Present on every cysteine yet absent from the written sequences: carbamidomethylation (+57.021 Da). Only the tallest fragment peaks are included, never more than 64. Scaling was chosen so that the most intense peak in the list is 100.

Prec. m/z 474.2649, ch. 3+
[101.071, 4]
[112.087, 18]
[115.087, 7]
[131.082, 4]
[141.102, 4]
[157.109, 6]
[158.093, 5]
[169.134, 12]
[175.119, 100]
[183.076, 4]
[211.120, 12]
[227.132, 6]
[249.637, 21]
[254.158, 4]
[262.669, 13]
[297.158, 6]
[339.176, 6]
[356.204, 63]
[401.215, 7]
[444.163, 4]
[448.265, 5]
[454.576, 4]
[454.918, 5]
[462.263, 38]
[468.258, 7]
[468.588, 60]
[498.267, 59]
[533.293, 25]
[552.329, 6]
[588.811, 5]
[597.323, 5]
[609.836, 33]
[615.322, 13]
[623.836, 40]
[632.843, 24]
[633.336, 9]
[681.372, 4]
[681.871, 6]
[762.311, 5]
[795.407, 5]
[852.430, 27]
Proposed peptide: RAQPVGSARPPER (secure, 99%)
Modified residues: none | Mass error: +2.4 ppm | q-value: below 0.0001 | Protein: Translation initiation factor 2 (Pden_1931, A1B3D0) | Location: 690-702 | Taxon: Paracoccus denitrificans | Observed mass: 1419.773 Da | Order taken from the database: G6-R9, P11-E12
Annotated peaks:
ion	m/z
immonium Q	101.071
immonium R-NH3	112.087
y1-H2O	157.109
y1-NH3	158.093
y1	175.119
b2-NH3	211.120
b4²⁺	227.132
y4²⁺	249.637
int. AQP	297.158
b3-NH3	339.176
b3	356.204
y3	401.215
b9²⁺	462.263
precursor-H2O³⁺	468.258
precursor-NH3³⁺	468.588
y4	498.267
y10²⁺	533.293
b5	552.329
y11-NH3²⁺	588.811
y11²⁺	597.323
b12-NH3²⁺	615.322
b12²⁺	623.836
y12²⁺	632.843
y7-NH3	795.407
y8-NH3	852.430

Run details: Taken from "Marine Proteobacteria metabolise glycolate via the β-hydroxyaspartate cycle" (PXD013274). Sampled organism(s): Paracoccus denitrificans PD1222. The sample: strain: PD1222; material: cells; time: mid-exponential phase; extract: SDS lysate, tryptic peptides (SP3). Protein cleavage by trypsin. Source instrument: Q Exactive.